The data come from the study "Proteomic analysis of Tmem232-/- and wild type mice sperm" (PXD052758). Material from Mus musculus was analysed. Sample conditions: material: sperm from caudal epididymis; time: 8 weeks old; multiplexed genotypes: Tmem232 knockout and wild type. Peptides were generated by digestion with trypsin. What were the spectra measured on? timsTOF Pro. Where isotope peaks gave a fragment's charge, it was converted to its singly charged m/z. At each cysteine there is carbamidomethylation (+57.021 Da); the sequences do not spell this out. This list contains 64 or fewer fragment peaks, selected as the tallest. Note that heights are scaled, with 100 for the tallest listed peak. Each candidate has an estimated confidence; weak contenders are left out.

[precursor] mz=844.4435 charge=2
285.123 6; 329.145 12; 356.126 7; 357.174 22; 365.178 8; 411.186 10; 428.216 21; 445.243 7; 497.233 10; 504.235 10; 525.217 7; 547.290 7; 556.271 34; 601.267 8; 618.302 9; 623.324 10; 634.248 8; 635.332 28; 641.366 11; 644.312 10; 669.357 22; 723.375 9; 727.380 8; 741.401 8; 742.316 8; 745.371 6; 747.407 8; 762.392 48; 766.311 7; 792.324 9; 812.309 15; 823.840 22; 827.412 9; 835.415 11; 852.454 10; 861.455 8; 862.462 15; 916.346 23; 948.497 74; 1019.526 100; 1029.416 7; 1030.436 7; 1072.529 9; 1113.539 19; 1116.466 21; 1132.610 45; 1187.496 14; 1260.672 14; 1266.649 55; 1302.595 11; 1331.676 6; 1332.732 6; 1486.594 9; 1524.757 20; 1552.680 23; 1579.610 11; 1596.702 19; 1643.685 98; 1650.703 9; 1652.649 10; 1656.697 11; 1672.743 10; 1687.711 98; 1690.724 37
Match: NLEAQIASVQPAYQR (confidence 0.99)
Mods: none | Elemental formula: C73H118N22O24 | Calculated mass: 1686.8689 Da | Error: +2.1 ppm | Explained intensity: 35% | Organism: Mus musculus | Precursor neutral mass: 1686.872 Da | Order not shown by the fragments: N1-E3, Q10-R15
Fragment ions:
* 329.145 = int(EAQ)
* 357.174 = b3
* 411.186 = b4-NH3
* 428.216 = b4
* 556.271 = b5
* 669.357 = b6
* 723.375 = b7-NH3
* 745.371 = y6-NH3
* 762.392 = y6
* 827.412 = b8
* 861.455 = y7
* 948.497 = y8
* 1019.526 = y9
* 1132.610 = y10
* 1260.672 = y11